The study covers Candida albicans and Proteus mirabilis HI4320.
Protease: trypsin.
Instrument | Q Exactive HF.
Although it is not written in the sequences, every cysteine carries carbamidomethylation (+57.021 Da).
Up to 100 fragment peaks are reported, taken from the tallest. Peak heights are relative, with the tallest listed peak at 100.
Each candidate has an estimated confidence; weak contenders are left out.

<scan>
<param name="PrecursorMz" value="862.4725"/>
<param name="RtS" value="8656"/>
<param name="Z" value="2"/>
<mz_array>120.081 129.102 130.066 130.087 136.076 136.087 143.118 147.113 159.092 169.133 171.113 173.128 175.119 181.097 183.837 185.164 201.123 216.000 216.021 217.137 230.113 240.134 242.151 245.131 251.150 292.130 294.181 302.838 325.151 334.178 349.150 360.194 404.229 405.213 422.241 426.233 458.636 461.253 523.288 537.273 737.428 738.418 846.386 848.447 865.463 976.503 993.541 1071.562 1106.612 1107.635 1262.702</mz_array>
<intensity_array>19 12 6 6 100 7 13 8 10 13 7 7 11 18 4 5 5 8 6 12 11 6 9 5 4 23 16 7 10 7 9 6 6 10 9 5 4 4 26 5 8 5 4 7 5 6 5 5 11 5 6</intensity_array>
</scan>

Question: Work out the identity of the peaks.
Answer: 147.11 = y1 | 294.18 = y2 | 422.24 = y3 | 523.29 = y4 | 737.43 = y6 | 865.46 = y7 | 993.54 = y8 | 1106.61 = y9 | 1262.70 = y11 | 171.11 = b2 | 334.18 = b3 | 129.10 = y1-18 | 130.09 = y1-17 | 404.23 = y3-18 | 405.21 = y3-17 | 848.45 = y7-17 | 976.50 = y8-17 | 1071.56 = b10-17 | 143.12 = a2 | 230.11 = int. QT | 242.15 = int. LQ | 292.13 = int. YQ | 349.15 = int. YQG | 120.08 = imm. F | 136.08 = imm. Y

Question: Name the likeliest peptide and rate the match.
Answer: GLYQGVLQQTLTQFK [near certain]

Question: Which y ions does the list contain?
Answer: y1, y2, y3, y4, y6, y7, y8, y9 and y11.